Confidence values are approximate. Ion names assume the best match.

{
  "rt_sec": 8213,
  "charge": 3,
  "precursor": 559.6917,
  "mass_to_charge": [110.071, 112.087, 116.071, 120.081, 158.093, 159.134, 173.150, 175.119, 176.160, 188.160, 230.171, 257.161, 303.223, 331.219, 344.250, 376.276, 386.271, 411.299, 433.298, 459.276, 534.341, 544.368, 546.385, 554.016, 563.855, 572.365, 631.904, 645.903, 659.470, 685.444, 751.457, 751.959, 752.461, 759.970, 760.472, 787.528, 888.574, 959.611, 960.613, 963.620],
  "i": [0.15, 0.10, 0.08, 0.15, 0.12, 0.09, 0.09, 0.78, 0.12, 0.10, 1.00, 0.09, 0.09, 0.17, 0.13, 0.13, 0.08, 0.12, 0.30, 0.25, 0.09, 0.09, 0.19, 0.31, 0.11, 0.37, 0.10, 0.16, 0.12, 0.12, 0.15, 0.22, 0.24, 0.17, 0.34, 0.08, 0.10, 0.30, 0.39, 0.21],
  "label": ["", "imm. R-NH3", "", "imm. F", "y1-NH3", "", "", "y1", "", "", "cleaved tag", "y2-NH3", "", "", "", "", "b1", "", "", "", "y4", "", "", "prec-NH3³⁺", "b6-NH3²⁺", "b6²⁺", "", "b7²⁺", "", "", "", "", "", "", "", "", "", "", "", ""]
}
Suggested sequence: [TMT6plex]-RALK[TMT6plex]SEFLVR
Conf.: highly likely
PTMs: a TMT 6/10/11-plex tag on the N-terminus and a TMT 6/10/11-plex tag on K4
Precursor mass error: +1.8 ppm
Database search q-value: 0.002
Neutral mass: 1676.053 Da
Order not fixed by the main ion series: A2-E6, L8-V9

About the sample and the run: Sampled organism(s): Mus musculus. Recorded for this sample: strain: C3H/10T1/2; material: cell lysate; extract: 4xS1m aptamer RNA pulldown, RNase A eluate. For digestion, trypsin was used. Acquired on LTQ Orbitrap Elite with HCD.